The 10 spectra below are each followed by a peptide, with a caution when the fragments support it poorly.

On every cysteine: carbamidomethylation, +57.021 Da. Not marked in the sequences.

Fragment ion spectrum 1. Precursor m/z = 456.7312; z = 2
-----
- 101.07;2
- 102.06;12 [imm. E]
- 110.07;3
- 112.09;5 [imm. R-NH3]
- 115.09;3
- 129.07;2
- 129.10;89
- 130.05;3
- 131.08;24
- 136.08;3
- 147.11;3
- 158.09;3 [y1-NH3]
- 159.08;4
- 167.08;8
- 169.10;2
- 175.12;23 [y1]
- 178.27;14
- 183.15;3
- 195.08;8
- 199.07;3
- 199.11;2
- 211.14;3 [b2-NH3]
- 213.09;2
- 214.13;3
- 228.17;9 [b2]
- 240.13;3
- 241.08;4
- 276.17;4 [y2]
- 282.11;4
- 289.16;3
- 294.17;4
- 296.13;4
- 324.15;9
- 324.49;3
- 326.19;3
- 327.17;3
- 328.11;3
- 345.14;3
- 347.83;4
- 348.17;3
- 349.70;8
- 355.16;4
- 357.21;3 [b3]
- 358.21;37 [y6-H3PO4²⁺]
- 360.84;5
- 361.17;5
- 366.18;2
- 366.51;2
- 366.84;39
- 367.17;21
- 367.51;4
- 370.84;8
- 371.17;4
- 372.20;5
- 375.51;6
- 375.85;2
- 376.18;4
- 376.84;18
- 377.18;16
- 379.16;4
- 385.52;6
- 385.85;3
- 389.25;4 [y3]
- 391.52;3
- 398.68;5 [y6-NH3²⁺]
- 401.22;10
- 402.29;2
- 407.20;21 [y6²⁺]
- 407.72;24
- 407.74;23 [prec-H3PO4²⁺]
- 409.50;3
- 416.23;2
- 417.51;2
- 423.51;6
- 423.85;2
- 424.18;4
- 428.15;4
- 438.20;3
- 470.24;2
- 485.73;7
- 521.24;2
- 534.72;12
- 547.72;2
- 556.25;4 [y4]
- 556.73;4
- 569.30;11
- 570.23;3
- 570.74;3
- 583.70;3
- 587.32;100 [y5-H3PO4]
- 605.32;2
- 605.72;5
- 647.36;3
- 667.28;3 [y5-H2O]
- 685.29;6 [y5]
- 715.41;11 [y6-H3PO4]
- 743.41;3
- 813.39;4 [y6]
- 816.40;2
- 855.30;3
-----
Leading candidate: VKES[Phospho]ITR
Confidence in the match: 99%

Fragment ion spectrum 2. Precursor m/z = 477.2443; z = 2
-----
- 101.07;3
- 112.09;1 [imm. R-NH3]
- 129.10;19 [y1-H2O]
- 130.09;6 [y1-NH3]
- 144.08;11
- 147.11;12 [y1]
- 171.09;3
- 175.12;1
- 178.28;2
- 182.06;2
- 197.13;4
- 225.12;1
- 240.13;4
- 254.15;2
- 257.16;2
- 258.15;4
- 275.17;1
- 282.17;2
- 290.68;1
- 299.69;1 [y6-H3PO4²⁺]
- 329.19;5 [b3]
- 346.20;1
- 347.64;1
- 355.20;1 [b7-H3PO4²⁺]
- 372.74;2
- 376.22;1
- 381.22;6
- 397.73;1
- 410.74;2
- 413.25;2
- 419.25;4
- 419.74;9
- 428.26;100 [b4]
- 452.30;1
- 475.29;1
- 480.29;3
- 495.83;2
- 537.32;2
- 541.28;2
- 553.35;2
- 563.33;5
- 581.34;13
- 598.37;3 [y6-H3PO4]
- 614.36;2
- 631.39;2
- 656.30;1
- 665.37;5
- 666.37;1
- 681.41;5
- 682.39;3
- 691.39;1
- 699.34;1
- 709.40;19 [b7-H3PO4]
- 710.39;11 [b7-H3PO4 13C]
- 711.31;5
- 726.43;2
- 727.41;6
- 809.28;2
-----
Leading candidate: RTAVTT[Phospho]PK
Confidence in the match: 65%
Also possible: RTAVT[Phospho]TPK [30%]

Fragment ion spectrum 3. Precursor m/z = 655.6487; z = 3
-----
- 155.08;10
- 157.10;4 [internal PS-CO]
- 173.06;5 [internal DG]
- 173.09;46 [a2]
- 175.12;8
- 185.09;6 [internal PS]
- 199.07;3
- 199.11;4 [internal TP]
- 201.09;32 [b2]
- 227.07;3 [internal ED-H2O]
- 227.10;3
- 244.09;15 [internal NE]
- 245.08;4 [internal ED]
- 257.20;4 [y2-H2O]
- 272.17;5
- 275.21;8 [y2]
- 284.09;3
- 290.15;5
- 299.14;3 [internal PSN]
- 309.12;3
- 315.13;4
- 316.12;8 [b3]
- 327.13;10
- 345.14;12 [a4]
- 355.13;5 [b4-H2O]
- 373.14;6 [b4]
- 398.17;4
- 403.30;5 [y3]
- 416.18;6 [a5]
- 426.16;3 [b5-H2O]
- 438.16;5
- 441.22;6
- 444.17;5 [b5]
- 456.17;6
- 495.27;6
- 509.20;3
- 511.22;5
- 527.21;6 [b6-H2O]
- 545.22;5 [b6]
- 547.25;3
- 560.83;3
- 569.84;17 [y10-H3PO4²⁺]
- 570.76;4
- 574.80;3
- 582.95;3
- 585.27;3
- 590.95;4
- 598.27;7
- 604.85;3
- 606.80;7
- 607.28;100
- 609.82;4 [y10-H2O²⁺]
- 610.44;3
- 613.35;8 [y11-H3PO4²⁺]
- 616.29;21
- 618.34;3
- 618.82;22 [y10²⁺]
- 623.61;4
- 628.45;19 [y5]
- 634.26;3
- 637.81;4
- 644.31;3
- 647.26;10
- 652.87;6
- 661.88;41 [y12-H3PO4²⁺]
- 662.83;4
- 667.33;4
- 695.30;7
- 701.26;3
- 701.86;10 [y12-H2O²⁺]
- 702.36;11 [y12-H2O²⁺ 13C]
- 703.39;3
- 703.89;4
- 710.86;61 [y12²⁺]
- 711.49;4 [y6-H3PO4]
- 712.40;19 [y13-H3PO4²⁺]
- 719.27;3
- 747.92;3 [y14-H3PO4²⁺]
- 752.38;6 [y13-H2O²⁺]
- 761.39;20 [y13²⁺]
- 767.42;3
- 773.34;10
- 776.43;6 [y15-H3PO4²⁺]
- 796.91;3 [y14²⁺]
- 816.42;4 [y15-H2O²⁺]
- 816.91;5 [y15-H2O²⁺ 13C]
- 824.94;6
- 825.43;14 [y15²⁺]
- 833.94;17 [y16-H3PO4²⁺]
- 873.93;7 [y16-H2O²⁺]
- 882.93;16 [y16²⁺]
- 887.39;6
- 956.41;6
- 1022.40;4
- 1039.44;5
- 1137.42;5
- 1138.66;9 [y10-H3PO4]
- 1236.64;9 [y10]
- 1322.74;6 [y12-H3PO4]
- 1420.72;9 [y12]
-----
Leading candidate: AEDGATPSPSNET[Phospho]PKKKK
Confidence in the match: 95%
Also possible: AEDGATPSPS[Phospho]NETPKKKK [5%]

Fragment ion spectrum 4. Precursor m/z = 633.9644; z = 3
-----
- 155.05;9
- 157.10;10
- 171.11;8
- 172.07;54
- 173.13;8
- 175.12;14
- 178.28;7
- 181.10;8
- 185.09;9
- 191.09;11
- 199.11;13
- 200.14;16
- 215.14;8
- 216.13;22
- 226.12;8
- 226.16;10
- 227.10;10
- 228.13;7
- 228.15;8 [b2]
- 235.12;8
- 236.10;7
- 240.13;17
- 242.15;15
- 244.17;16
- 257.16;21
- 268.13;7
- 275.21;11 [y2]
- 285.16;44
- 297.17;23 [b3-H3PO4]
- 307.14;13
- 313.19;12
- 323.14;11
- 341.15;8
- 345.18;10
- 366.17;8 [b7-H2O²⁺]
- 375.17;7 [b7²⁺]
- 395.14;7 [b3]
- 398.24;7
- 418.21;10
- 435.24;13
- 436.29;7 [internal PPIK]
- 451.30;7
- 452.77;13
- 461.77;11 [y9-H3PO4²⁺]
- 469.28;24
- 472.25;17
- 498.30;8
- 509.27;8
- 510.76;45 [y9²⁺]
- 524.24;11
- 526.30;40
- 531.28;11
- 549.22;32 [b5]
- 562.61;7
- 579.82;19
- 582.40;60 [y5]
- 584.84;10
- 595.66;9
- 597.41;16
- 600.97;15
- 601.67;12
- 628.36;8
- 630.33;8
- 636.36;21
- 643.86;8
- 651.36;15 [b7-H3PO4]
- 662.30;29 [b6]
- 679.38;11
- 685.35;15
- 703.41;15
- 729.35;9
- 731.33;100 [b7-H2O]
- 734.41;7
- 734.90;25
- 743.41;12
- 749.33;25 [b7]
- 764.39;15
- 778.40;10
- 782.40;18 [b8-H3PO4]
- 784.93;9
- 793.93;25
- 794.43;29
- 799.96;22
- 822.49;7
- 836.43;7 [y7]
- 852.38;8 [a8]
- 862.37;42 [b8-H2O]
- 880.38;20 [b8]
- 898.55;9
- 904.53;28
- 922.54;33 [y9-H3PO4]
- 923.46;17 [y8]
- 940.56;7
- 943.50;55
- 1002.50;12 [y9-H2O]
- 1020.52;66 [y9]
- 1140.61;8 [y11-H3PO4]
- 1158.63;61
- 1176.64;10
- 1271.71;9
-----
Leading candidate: RAS[Phospho]PGLSMPSSS[Phospho]PPIKK
Confidence in the match: 80%
Also possible: RAS[Phospho]PGLSMPSS[Phospho]SPPIKK [15%]

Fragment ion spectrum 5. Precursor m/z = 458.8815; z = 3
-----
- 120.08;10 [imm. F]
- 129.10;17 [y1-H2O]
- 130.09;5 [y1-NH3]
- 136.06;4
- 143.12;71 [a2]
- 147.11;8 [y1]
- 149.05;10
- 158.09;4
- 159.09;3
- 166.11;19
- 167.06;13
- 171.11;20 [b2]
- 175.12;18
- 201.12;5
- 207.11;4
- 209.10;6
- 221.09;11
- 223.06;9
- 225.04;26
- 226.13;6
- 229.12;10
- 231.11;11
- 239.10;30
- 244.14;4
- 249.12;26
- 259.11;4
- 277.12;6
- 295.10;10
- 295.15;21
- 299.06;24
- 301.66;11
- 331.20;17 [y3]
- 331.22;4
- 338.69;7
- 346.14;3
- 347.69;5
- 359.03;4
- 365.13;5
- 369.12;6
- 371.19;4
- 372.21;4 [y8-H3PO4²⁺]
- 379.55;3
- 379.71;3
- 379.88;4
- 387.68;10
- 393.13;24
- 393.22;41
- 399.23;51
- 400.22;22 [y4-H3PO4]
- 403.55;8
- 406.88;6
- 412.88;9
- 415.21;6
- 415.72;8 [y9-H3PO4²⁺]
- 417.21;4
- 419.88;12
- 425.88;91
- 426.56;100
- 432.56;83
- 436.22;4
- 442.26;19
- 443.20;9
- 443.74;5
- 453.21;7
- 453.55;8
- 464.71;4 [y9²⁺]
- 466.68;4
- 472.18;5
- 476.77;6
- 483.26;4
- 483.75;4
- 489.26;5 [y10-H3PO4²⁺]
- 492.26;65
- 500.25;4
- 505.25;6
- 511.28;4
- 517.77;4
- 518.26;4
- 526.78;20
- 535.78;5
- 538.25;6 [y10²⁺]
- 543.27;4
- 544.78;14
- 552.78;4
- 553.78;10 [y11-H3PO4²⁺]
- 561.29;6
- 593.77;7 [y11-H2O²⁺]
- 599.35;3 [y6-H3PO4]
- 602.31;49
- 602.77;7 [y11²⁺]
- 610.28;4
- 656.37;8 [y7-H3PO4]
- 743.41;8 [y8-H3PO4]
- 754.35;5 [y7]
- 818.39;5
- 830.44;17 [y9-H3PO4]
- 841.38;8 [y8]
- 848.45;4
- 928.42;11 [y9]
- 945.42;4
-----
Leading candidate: AVEFSSGAKS[Phospho]PSK
Confidence in the match: 98%

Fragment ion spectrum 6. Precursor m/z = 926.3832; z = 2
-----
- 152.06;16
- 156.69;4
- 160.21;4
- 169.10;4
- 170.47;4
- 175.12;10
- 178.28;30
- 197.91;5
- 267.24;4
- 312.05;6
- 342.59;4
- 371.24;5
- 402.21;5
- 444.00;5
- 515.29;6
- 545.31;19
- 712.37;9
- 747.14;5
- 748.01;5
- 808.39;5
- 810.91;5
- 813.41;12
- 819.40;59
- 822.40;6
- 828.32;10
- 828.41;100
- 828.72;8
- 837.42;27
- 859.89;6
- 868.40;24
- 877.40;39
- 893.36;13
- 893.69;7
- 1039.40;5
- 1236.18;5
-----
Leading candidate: unknown

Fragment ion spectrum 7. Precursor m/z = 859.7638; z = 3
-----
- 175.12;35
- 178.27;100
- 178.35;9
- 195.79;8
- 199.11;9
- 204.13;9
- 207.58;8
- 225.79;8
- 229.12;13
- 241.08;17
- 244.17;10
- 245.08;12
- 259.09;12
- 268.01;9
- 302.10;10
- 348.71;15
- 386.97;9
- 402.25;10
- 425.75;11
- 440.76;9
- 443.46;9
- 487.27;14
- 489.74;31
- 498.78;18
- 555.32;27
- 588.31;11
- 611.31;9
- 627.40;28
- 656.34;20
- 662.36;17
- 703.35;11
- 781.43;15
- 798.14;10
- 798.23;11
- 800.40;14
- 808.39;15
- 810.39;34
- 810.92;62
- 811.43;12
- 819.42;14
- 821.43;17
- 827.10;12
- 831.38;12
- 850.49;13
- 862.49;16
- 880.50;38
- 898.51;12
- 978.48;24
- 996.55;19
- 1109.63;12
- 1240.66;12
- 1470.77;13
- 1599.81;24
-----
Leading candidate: unidentified

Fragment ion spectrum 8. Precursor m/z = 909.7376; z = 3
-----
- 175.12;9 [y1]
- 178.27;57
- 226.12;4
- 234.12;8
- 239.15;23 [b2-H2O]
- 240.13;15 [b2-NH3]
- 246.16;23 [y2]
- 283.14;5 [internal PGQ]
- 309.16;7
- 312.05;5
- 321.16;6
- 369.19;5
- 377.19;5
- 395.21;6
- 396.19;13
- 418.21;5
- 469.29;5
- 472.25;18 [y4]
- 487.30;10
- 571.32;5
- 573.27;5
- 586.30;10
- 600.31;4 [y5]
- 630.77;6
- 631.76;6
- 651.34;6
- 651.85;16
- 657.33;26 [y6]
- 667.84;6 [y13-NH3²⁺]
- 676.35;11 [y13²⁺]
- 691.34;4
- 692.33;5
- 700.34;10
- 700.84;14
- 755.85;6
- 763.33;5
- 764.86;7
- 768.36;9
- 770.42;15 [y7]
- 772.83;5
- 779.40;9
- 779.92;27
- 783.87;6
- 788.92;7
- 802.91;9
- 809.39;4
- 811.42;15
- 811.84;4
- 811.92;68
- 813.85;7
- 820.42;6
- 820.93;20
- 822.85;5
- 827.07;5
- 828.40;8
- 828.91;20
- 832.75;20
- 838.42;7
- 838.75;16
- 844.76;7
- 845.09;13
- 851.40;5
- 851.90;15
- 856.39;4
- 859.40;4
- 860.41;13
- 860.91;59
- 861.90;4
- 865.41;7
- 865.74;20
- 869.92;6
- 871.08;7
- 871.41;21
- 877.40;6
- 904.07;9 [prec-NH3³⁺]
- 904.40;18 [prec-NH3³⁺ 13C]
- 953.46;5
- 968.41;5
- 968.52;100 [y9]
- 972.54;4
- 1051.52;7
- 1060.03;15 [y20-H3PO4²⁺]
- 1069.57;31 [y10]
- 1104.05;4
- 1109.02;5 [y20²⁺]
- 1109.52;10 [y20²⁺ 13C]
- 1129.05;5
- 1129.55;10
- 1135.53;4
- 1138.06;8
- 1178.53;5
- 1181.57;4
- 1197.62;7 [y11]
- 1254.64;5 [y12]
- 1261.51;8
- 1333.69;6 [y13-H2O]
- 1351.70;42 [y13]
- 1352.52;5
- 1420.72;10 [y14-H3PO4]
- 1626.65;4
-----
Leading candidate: QKSS[Phospho]PVNNHHS[Phospho]PGQTPTLGQPEAR
Confidence in the match: 80%
Also possible: QKS[Phospho]SPVNNHHS[Phospho]PGQTPTLGQPEAR [20%]

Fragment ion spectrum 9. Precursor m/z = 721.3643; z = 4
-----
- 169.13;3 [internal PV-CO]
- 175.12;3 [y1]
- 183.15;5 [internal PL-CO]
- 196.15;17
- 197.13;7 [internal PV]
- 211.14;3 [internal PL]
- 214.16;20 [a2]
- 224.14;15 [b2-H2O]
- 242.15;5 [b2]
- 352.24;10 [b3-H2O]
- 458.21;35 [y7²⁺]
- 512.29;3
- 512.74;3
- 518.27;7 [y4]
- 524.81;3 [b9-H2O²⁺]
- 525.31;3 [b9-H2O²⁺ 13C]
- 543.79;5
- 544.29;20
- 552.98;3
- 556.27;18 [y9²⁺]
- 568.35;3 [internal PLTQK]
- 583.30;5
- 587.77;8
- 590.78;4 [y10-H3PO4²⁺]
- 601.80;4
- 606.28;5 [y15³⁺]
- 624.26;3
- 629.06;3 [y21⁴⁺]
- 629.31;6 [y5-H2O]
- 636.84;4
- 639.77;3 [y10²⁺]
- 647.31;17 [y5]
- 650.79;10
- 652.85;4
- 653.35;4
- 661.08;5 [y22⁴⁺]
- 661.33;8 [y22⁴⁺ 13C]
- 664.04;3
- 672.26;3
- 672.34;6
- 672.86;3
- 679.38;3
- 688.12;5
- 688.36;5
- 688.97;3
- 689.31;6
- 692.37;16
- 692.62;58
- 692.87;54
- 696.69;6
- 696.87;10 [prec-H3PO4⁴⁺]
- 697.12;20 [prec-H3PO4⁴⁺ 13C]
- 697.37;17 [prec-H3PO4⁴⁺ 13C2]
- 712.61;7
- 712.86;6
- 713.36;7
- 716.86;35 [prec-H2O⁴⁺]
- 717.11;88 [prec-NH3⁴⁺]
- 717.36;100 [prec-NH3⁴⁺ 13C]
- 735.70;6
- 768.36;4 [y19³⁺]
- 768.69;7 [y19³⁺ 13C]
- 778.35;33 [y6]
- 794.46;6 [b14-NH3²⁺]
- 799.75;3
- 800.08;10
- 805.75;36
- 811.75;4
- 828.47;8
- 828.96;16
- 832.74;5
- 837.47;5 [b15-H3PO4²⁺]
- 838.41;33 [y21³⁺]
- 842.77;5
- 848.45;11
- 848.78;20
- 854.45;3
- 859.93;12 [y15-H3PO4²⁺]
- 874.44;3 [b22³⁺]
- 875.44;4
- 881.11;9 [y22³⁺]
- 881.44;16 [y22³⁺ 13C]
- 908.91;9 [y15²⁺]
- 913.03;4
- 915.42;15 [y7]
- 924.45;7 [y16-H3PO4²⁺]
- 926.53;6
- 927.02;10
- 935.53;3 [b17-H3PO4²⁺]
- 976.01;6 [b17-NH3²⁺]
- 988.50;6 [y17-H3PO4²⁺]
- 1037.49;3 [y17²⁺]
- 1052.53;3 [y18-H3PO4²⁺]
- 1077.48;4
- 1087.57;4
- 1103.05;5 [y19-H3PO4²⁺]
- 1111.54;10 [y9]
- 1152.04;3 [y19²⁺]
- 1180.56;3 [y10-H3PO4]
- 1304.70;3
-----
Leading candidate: QIKPLTQKEPVRADS[Phospho]PVHMEQQSR
Confidence in the match: 99%

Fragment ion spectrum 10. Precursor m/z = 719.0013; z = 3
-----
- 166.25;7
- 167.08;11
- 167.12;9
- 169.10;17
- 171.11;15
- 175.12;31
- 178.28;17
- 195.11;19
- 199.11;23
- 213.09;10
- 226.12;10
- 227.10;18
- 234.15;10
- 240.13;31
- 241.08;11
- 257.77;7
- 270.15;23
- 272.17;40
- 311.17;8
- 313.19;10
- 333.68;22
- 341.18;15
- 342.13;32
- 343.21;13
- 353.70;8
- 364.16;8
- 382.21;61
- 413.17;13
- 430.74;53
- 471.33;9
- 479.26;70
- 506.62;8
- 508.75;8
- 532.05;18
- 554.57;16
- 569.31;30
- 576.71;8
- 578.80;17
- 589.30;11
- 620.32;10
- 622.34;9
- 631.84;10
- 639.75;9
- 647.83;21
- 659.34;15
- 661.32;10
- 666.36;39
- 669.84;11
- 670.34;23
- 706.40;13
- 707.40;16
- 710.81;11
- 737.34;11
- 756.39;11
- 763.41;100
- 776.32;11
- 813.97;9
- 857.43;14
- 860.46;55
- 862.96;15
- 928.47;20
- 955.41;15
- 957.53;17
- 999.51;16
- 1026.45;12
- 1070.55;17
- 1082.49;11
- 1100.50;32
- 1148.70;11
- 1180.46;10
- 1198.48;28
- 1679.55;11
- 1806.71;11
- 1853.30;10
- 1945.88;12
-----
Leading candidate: not identified

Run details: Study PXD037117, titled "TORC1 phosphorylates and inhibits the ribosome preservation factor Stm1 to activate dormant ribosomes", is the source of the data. The study's record names Saccharomyces cerevisiae and Homo sapiens. Instrument of acquisition: Orbitrap Fusion Lumos.